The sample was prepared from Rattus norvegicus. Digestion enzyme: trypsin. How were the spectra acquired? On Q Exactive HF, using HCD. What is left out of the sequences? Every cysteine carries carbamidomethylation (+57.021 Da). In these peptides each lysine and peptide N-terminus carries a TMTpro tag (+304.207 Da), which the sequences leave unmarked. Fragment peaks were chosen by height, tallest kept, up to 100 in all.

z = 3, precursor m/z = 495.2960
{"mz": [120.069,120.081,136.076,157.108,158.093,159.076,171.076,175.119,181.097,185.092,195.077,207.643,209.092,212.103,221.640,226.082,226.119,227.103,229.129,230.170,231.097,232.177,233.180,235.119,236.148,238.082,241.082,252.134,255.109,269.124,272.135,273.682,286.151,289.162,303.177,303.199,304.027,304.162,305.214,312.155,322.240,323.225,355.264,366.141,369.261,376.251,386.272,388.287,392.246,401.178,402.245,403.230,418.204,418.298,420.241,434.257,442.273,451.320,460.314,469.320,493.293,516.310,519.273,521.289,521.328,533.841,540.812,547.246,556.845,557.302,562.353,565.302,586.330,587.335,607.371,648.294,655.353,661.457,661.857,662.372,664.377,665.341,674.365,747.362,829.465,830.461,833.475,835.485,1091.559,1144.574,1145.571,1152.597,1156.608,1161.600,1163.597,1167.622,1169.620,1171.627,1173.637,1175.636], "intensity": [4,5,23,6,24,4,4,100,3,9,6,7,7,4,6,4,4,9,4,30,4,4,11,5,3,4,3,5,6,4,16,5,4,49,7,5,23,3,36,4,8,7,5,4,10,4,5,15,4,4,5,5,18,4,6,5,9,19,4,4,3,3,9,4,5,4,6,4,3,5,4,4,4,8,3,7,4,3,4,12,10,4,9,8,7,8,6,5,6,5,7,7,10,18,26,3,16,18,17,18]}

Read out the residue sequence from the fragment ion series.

With a charge of 3+, the precursor at m/z 495.2960 amounts to 1482.866 Da as a neutral molecule.

y ladder (C-terminus first), start = water + proton (19.018):
y1 175.119: +156.101 = R
y2 289.162: +114.043 = N
y3 418.204: +129.042 = E
y4 547.246: +129.042 = E
y5 648.294: +101.048 = T
y6 747.362: +99.068 = V
From the end of the y ladder to the whole peptide (MH+): 736.51 = K(+304.21) with the terminal +304.21

Peptide: KVTEENR | calculated mass: 1482.865 Da.

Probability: 99%
Interpreted peaks: 175.119 y1, 289.162 y2, 305.214 intact tag, 158.093 y1-NH3, 418.204 y3, 272.135 y2-NH3, 369.261 b1 2+, 747.362 y6, 648.294 y5, 157.108 y1-H2O, 547.246 y4, 533.841 b4 2+, 401.178 y3-NH3, 469.320 b3 2+, 460.314 b3-H2O 2+